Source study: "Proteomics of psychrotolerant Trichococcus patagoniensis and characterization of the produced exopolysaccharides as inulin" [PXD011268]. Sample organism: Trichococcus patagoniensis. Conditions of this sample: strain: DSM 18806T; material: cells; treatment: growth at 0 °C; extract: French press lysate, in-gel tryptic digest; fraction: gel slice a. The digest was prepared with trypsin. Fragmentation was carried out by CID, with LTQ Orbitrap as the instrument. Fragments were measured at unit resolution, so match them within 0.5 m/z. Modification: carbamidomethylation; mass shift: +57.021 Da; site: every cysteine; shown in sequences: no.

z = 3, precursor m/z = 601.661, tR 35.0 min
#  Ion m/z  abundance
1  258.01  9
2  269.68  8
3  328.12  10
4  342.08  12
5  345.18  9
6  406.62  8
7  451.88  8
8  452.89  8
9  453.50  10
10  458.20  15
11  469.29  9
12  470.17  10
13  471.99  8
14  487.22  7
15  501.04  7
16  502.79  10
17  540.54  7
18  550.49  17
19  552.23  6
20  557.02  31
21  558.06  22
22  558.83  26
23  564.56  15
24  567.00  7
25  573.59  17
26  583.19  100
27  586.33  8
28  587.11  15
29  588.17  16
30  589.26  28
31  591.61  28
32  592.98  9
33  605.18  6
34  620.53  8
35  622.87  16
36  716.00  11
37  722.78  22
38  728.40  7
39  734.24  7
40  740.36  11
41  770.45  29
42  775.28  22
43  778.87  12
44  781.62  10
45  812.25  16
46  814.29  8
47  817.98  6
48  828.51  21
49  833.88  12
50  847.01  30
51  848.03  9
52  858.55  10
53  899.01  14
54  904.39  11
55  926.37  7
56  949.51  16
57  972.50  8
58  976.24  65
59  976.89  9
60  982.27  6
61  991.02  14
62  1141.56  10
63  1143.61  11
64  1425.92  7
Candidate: IVCTIGPASESVETLVK
Chance of being right: 0.90
Chemical formula: C78H135N19O27S
Calculated mass: 1801.9496 Da
Backbone bonds with an ion: 7 of 16
Source protein: Pyruvate kinase (C8U37_10753, A0A2T5ILI6)
Location: 6-22
Taxon: Trichococcus patagoniensis
Order not fixed by the main ion series: I1-C3, T4-I5, G6-A8, S11-V12, E13-T14, L15-K17
Peaks accounted for: 770.45 b(15)-H2O²⁺, 589.26 y(5), 775.28 y(7), 722.78 b(14)²⁺, 812.25 b(8), 587.11 b(5), 342.08 y(3)-NH3, 716.00 y(14)²⁺, 904.39 y(8), 345.18 a(3) or y(6)²⁺, 406.62 b(8)²⁺, 487.22 y(9)-H2O²⁺